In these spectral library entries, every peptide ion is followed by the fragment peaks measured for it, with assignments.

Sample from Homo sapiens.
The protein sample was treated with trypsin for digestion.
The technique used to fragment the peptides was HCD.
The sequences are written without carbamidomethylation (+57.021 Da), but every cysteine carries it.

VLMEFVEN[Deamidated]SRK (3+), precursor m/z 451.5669
#1 102.055 Th, 52 (immonium E)
#2 104.053 Th, 147 (immonium M)
#3 110.072 Th, 144
#4 120.081 Th, 999 (immonium F)
#5 129.102 Th, 274 (y1-H2O)
#6 130.086 Th, 112 (y1-NH3)
#7 136.076 Th, 64
#8 141.102 Th, 56
#9 147.113 Th, 123 (y1)
#10 169.133 Th, 110
#11 173.128 Th, 64
#12 185.165 Th, 605 (a2)
#13 188.074 Th, 83
#14 201.124 Th, 52
#15 207.113 Th, 97
#16 213.160 Th, 196 (b2)
#17 217.098 Th, 80
#18 217.137 Th, 173 (int LM-CO)
#19 218.151 Th, 55
#20 219.149 Th, 117 (int FV-CO)
#21 233.095 Th, 210 (int ME-CO)
#22 235.107 Th, 140
#23 245.132 Th, 84 (int LM)
#24 247.145 Th, 49 (int FV)
#25 249.123 Th, 70 (int EF-CO)
#26 261.090 Th, 363 (int ME)
#27 262.151 Th, 97
#28 263.103 Th, 94
#29 277.119 Th, 59 (int EF)
#30 285.134 Th, 60
#31 310.176 Th, 41
#32 367.196 Th, 43 (y6^2)
#33 374.172 Th, 57 (int LME)
#34 376.191 Th, 42
#35 377.179 Th, 32
#36 381.215 Th, 78
#37 390.246 Th, 448 (y3)
#38 404.182 Th, 197
#39 408.158 Th, 179 (int MEF)
#40 422.192 Th, 61
#41 426.213 Th, 32
#42 440.729 Th, 111 (y7^2)
#43 464.249 Th, 44
#44 479.230 Th, 34
#45 487.260 Th, 38 (y4-H2O)
#46 496.245 Th, 84 (y8-H2O^2)
#47 505.272 Th, 333 (y4)
#48 507.222 Th, 42
#49 528.245 Th, 68
#50 570.770 Th, 174 (y9^2)
#51 577.334 Th, 108
#52 616.306 Th, 64 (y5-H2O)
#53 627.312 Th, 64 (y10^2)
#54 634.315 Th, 432 (y5)
#55 641.331 Th, 184
#56 668.342 Th, 54
#57 692.361 Th, 169
#58 733.384 Th, 251 (y6)
#59 752.354 Th, 41
#60 756.358 Th, 273
#61 775.915 Th, 35
#62 880.450 Th, 266 (y7)
#63 991.478 Th, 35 (y8-H2O)
#64 1009.494 Th, 154 (y8)
Certainty: 0.99